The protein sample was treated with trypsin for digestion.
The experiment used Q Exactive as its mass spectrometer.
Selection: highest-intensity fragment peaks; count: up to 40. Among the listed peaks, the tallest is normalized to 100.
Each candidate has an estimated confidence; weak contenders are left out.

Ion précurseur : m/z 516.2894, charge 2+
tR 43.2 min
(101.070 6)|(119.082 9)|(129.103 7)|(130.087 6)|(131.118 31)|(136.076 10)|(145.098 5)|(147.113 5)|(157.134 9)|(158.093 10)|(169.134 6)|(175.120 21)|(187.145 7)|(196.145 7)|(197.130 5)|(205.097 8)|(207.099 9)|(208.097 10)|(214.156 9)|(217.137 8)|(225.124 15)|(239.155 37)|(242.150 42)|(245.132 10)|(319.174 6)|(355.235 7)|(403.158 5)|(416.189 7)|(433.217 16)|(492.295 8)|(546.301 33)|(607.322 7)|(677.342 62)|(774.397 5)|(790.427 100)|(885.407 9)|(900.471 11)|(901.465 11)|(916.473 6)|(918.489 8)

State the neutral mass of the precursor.
By the relation M = (m/z − 1.00728) × 2, M is 1030.564 Da.

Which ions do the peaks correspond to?
y1 (175.120), y3 (319.174), y4 (433.217), y5 (546.301), y6 (677.342), y7 (790.427), y8 (918.489), b2 (242.150), b3 (355.235), y1-NH3 (158.093), y4-NH3 (416.189), y8-H2O (900.471), y8-NH3 (901.465), b2-NH3 (225.124), a2 (214.156), int. LM-CO (217.137), int. LM (245.132), imm(Q) (101.070)

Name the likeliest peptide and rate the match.
IQLMLNSGR 99%

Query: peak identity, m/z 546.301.
Identity of m/z 546.301: y5 - the last 5 residues (LNSGR), charge 1+.

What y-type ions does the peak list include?
y1, y3, y4, y5, y6, y7 and y8.